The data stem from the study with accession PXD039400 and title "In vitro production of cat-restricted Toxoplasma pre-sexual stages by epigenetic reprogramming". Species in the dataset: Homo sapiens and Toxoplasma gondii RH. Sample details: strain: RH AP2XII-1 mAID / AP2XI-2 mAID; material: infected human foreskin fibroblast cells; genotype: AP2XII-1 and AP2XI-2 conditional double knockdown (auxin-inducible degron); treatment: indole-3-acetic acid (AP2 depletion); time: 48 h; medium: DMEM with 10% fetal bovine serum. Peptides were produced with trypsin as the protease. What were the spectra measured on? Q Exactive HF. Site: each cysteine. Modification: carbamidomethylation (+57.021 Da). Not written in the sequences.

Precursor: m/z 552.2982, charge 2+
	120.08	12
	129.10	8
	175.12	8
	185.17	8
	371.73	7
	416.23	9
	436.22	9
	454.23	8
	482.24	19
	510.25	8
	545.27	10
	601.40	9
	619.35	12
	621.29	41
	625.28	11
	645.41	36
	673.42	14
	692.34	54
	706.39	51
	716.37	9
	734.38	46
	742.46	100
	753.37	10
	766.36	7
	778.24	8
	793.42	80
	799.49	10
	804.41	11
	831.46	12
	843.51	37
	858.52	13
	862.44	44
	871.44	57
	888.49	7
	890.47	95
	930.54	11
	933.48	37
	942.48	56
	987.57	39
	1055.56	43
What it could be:
#1 GLAGLFEGSPR - 99%
Calculated monoisotopic mass: 1102.5771 Da; Precursor mass error: +4.3 ppm; Explained intensity: 16%; Bonds covered: 6 of 10; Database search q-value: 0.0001; Protein: Tyrosine kinase-like (TKL) protein (BN1205_042170, V5AXL6); Stretches of unproven order: G1-L2, G4-L5, G8-P10
Annotation: 692.34 is y6; 862.44 is y8; 933.48 is y9; 120.08 is imm. F; 545.27 is y5; 416.23 is y4; 175.12 is y1
Likely also present: VTAEVVLAHLGGGSTSR (3+, m/z 551.97): 621.29 is y7; 734.38 is y8; 871.44 is y9; 942.48 is y10; 1055.56 is y11